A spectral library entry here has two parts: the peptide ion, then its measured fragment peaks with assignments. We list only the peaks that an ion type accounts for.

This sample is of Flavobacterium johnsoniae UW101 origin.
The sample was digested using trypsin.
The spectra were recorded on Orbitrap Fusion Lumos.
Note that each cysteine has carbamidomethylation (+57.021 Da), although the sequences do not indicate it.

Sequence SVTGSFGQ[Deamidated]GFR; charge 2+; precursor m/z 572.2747
m/z 159.112 (I=100) (a2)
m/z 957.441 (I=84) (y9)
m/z 856.396 (I=41) (y8)
m/z 187.107 (I=31) (b2)
m/z 565.273 (I=24) (y5)
m/z 799.374 (I=19) (y7)
m/z 712.343 (I=18) (y6)
m/z 244.092 (I=18) (internal GQ[Deamidated]G)
m/z 379.208 (I=13) (y3)
m/z 159.076 (I=10) (internal TG)
m/z 175.119 (I=8) (y1)
m/z 246.108 (I=6) (internal TGS)
m/z 120.080 (I=6) (immonium F)
m/z 939.432 (I=5) (y9-H2O)
m/z 288.155 (I=4) (b3)
m/z 508.251 (I=4) (y4)
m/z 207.112 (I=4) (internal SF-CO)
m/z 470.218 (I=4) (y9-H2O++)
m/z 228.097 (I=3) (internal TGS-H2O)
m/z 131.081 (I=3) (internal TG-CO)
m/z 838.384 (I=3) (y8-H2O)
m/z 201.123 (I=2) (internal VT)
m/z 327.167 (I=2) (b4-H2O)
m/z 563.272 (I=2) (precursor-H2O++)
m/z 781.368 (I=2) (y7-H2O)
m/z 391.185 (I=2) (y7-H2O++)
m/z 235.107 (I=2) (internal SF)
m/z 322.187 (I=2) (y2)
Conf.: 0.98